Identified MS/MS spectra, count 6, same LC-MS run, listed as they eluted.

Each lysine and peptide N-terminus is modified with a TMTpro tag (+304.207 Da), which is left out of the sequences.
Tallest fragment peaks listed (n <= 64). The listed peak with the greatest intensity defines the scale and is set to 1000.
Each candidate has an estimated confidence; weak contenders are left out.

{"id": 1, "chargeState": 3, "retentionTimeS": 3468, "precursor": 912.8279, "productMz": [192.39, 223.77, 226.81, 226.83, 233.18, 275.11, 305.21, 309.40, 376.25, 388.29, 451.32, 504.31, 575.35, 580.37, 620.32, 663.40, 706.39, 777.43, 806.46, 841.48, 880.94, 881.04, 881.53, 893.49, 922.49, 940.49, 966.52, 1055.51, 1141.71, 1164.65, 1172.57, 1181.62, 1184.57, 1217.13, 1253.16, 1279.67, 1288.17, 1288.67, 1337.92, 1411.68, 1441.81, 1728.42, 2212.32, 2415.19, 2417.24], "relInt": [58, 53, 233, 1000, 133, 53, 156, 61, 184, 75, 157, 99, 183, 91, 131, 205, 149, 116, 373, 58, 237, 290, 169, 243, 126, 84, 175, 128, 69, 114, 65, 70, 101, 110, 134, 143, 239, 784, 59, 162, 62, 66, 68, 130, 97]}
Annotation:
451.32  y1 +K
580.37  y2 +E
806.46  y4 +PE
893.49  y5 +S
663.40  y6(2+) +K
841.48  y9(2+) +QID
376.25  b1 +A
504.31  b2 +Q
575.35  b3 +A
706.39  b4 +M
777.43  b5 +A
940.49  b6 +Y
1055.51  b7 +D
1411.68  b10 +QID
922.49  b11(2+) +K
305.21  cleaved tag
Plausible peptides:
#1 AQAMAYDQIDKSPEEK - 0.99

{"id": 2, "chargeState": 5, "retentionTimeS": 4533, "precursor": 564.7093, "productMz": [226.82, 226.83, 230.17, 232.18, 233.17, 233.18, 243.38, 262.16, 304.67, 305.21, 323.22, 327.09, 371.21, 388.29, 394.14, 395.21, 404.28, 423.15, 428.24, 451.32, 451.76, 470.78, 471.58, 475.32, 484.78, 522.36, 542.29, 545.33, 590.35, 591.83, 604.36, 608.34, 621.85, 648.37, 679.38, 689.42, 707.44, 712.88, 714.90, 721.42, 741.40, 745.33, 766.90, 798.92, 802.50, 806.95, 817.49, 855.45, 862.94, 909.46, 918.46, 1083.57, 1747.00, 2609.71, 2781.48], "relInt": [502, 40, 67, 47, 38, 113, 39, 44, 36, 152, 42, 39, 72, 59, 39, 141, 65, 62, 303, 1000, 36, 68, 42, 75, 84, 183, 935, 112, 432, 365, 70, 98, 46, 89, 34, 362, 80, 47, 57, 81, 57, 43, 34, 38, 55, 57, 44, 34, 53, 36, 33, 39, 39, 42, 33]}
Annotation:
451.32  y1 +K
522.36  y2 +A
707.44  y4 +NA
475.32  b2 +LG
604.36  b3 +E
371.21  b4(2+) +H
428.24  b5(2+) +N
484.78  b6(2+) +I
1083.57  b7 +D
542.29  b7(2+)
591.83  b8(2+) +V
648.37  b9(2+) +L
712.88  b10(2+) +E
741.40  b11(2+) +G
862.94  b13(2+) +NE
918.46  b14-17(2+)
305.21  cleaved tag
Plausible peptides:
#1 LGEHNIDVLEGNEQFINAAK - 0.99

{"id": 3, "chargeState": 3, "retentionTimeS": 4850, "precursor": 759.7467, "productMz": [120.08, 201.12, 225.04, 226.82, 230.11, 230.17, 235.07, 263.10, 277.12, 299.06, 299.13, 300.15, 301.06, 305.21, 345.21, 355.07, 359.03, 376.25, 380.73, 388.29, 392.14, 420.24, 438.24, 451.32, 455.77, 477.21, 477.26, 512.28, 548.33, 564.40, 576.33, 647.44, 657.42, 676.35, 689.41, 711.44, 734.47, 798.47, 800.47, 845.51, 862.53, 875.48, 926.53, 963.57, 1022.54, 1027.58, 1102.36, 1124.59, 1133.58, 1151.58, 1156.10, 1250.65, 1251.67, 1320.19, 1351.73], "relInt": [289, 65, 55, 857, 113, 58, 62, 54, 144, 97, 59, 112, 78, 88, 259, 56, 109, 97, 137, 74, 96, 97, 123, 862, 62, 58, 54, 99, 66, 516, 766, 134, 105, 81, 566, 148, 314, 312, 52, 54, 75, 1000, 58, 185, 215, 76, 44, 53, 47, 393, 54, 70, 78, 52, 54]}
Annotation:
451.32  y1 +K
564.40  y2 +L
711.44  y3 +M(ox)
798.47  y4 +S
926.53  y5 +Q
1027.58  y6 +T
420.24  b1 +D
477.26  b2 +G
576.33  b3 +V
689.41  b4 +I
875.48  b6 +AD
1022.54  b7 +F
1151.58  b8 +E
1250.65  b9 +V
647.44  y3-64
734.47  y4-64
862.53  y5-64
963.57  y6-64
1133.58  b8-18
548.33  a3
201.12  int(VT)
230.11  int(TQ)
235.07  int(SM(ox))
263.10  int(DF)
277.12  int(FE)
300.15  int(IAD)
392.14  int(DFE)
120.08  imm. F
305.21  cleaved tag
Plausible peptides:
#1 DGVIADFEVTQSM(ox)LK - 0.99

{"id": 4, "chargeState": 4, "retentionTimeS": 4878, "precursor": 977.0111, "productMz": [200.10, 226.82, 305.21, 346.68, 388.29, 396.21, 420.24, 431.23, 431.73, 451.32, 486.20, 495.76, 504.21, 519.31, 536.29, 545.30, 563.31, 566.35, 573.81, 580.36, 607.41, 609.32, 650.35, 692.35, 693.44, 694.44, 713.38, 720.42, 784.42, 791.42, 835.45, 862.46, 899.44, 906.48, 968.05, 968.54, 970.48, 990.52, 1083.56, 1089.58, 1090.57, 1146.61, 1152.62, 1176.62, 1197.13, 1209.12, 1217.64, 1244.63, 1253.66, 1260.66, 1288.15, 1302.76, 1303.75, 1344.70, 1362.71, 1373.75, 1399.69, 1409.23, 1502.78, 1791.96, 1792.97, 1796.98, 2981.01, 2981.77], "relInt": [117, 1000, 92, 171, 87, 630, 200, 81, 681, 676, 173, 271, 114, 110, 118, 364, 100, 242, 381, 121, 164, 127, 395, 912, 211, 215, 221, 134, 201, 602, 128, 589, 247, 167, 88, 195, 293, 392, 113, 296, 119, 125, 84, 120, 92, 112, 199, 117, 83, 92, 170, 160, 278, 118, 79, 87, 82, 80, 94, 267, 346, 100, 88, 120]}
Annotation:
451.32  y1 +K
566.35  y2 +D
713.38  y3 +M(ox)
784.42  y4 +A
899.44  y5 +D
970.48  y6 +A
1083.56  y7 +L
1399.69  y10 +GQM
1209.12  y16(2+)
1244.63  y17(2+) +A
1288.15  y18(2+) +S
1344.70  y19(2+) +I
563.31  b3 +GSN
692.35  b4 +E
791.42  b5 +V
862.46  b6 +A
990.52  b7 +Q
1089.58  b8 +V
1146.61  b9 +G
1217.64  b10 +A
1197.13  b18(2+)
1253.66  b19(2+) +I
720.42  y4-64
835.45  y5-64
906.48  y6-64
545.30  b3-18
200.10  int(AQ)
305.21  cleaved tag
Plausible peptides:
#1 GSNEVAQVGAISANNDKEIGQMLADAM(ox)DK - 0.99

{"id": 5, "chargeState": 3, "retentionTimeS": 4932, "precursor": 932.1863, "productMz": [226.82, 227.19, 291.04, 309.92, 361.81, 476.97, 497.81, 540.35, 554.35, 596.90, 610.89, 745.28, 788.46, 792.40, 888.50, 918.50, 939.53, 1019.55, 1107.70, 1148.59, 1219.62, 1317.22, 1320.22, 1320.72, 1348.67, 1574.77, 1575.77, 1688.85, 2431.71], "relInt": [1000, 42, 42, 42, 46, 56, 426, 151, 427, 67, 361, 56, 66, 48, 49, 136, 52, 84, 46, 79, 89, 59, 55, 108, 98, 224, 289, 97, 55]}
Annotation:
918.50  y7
1019.55  y8 +T
1148.59  y9 +E
1219.62  y10 +A
1348.67  y11 +E
1574.77  y13 +PE
497.81  b3(2+) +KQE
1107.70  b4 +I
554.35  b4(2+)
610.89  b5(2+) +L
788.46  b8(2+) +PEE
888.50  b10(2+) +AE
1575.77  y13 13C
Plausible peptides:
#1 KQEILPEEAETPLQYLER - 0.90

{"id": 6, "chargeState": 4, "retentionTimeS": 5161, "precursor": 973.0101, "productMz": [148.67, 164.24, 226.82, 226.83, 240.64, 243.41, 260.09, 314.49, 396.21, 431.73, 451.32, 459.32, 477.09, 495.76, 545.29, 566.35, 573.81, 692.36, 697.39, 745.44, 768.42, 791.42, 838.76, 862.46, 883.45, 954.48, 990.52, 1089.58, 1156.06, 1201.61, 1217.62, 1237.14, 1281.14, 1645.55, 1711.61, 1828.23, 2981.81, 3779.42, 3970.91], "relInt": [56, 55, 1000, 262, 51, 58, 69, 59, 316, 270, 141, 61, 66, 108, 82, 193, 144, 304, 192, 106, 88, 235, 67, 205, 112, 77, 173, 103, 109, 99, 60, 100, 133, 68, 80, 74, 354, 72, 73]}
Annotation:
451.32  y1 +K
566.35  y2 +D
697.39  y3 +M
768.42  y4 +A
883.45  y5 +D
954.48  y6 +A
692.36  b4
791.42  b5 +V
862.46  b6 +A
990.52  b7 +Q
1089.58  b8 +V
1217.62  b10 +GA
545.29  b3-18
Plausible peptides:
#1 GSNEVAQVGAISANNDKEIGQMLADAMDK - 0.90

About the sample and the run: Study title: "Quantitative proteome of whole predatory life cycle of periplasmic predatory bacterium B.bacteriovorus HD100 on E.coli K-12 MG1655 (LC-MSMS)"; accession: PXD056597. The sample was obtained from Bdellovibrio bacteriovorus HD100. Cell pellets boiled in SDS/DTT, SP3 cleanup, trypsin digestion, TMTpro 18-plex labelling with pooled reference, high-pH reversed-phase prefractionation into 9 pools, nano-LC C18 DDA on Orbitrap with HCD. Sample details: strain: HD100 and K-12 MG1655; material: cell pellet; genotype: wild type; medium: Ca/HEPES buffer. Enzyme used for proteolysis: trypsin. Data acquired on Orbitrap Fusion Lumos.